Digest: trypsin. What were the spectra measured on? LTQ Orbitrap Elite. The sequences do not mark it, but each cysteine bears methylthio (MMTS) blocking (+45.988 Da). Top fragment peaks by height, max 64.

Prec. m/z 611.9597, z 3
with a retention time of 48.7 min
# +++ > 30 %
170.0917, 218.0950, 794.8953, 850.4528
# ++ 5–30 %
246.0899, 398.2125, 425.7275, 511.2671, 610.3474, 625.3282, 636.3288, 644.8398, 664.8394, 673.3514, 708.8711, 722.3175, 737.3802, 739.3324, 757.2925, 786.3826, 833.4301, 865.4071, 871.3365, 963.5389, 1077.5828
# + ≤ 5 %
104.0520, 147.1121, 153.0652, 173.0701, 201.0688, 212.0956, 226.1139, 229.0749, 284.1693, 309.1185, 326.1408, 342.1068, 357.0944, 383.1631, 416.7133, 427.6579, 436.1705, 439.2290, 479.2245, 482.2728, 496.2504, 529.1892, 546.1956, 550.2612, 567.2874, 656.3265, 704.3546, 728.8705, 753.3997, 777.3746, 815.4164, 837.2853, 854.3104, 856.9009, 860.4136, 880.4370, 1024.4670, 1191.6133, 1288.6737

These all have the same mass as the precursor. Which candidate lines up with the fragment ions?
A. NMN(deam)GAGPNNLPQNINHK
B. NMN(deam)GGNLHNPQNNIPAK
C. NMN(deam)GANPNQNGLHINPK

Pick A, NMN(deam)GAGPNNLPQNINHK.

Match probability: 99%
What each peak is: 147.1121 -> y_1 +K, 284.1693 -> y_2 +H, 398.2125 -> y_3 +N, 753.3997 -> y_6 +QNI, 850.4528 -> y_7 +P, 425.7275 -> y_7^2, 963.5389 -> y_8 +L, 482.2728 -> y_8^2, 1077.5828 -> y_9 +N, 1191.6133 -> y_10 +N, 1288.6737 -> y_11 +P, 644.8398 -> y_11^2, 673.3514 -> y_12^2 +G, 708.8711 -> y_13^2 +A, 737.3802 -> y_14^2 +G, 794.8953 -> y_15^2 +N(deam), 860.4136 -> y_16^2 +M, 246.0899 -> b_2 +NM, 546.1956 -> b_6, 757.2925 -> b_8 +PN, 871.3365 -> b_9 +N, 833.4301 -> y_7-NH3, 636.3288 -> y_11-NH3^2, 664.8394 -> y_12-NH3^2, 728.8705 -> y_14-NH3^2, 786.3826 -> y_15-NH3^2, 854.3104 -> b_9-NH3, 218.0950 -> a_2, 439.2290 -> int(PNNL), 567.2874 -> int(PQNIN), 104.0520 -> immonium M